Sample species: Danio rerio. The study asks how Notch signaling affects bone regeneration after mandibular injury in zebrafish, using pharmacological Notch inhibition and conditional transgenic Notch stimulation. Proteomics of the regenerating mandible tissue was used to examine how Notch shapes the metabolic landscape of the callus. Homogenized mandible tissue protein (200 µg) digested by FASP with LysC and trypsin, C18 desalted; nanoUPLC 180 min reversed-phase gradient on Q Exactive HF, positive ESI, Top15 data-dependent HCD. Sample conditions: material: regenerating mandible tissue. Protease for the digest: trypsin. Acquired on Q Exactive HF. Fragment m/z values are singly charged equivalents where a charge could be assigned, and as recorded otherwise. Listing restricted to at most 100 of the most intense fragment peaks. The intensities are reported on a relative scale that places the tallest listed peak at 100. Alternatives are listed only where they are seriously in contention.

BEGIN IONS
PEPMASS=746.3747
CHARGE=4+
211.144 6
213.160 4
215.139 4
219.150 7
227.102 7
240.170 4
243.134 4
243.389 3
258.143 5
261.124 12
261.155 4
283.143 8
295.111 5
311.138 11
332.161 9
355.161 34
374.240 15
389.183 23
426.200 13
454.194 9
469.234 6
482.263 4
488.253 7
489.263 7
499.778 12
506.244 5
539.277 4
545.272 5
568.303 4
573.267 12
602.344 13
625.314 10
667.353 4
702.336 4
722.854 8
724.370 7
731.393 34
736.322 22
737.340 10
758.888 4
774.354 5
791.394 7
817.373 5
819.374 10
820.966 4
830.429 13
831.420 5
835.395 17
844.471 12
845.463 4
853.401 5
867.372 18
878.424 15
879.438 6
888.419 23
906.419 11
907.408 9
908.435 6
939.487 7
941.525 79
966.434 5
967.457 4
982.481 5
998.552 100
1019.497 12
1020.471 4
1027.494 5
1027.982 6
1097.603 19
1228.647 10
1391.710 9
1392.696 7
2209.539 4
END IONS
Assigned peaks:
374.240: y3
602.344: y5
731.393: y6
844.471: y7
941.525: y8
998.552: y9
499.778: y9++
1097.603: y10
1228.647: y11
1391.710: y12
982.481: y17++
835.395: b8
906.419: b9
1019.497: b10
258.143: y2-NH3
539.277: b6-H2O
702.336: b7-H2O
817.373: b8-H2O
888.419: b9-H2O
878.424: a9
211.144: int(LP)
215.139: int(IE-CO)
227.102: int(PE)
243.134: int(IE)
283.143: int(FY-CO)
295.111: int(YM)
311.138: int(FY)
355.161: int(PEQ)
573.267: int(PEQAF)
736.322: int(PEQAFY)
Candidate: SILGGEYDALPEQAFYMVGPIEEVVQK, 90%
Formula: C136H208N30O43S
Calculated mass: 2981.4732 Da
Error: -1.2 ppm
Explained intensity: 63%
Protein match: ATP synthase subunit beta (atp5f1b, A8WGC6)
Protein positions: 482-508
Residues whose order the peaks leave open: S1-D8, P11-F15, E23-V24, V25-K27